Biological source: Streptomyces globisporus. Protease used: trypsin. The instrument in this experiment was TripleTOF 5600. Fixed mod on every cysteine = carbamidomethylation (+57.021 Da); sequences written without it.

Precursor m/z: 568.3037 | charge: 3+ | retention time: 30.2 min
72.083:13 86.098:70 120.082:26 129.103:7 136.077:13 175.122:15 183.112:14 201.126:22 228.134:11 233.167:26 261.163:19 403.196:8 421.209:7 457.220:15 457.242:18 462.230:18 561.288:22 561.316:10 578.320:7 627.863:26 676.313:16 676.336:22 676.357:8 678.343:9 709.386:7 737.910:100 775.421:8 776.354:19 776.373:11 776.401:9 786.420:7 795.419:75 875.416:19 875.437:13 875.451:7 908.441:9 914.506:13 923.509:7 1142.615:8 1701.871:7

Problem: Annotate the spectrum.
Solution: imm(V) 72.083; imm(L/I) 86.098; imm(Y) 136.077; y1 175.122; a2 201.126; y4 462.230; y5 561.288; y10^2 578.320; y11^2 627.863; y6 676.336; y12^2 709.386; y13^2 737.910; y14-H2O^2 786.420; y14^2 795.419; b8 914.506; b10 1142.615

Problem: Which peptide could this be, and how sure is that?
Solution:
- LDGYVRPLLDVSAER (99%)